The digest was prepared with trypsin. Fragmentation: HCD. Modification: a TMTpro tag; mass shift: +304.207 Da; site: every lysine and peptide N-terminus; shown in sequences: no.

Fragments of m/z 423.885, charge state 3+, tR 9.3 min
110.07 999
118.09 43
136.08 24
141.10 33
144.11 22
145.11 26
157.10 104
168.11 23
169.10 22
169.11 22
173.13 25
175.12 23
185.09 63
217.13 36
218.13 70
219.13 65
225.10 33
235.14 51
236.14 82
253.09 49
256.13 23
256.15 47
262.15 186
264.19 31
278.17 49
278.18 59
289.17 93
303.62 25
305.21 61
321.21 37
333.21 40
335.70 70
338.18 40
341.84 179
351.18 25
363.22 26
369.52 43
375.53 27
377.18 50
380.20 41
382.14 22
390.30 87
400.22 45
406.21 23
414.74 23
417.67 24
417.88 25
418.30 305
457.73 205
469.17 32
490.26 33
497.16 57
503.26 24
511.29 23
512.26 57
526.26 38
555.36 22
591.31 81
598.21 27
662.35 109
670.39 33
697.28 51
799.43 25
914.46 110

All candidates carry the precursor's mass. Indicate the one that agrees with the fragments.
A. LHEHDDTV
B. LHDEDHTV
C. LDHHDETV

Which one? B, LHDEDHTV.

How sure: almost certain
Interpreted peaks: Imm-H = 110.07 | y1 = 118.09 | y2 = 219.13 | int(HD-CO) = 225.10 | int(HD) = 253.09 | b2++ = 278.18 | tag ion = 305.21 | b3++ = 335.70 | y3-H2O = 338.18 | int(HDE) = 382.14 | a1 = 390.30 | b4++ = 400.22 | y7-H2O++ = 417.67 | p-H2O+++ = 417.88 | b1 = 418.30 | b5++ = 457.73 | int(HDED) = 497.16 | b6++ = 526.26 | b2 = 555.36 | b3 = 670.39 | y6-H2O = 697.28 | b4 = 799.43 | b5 = 914.46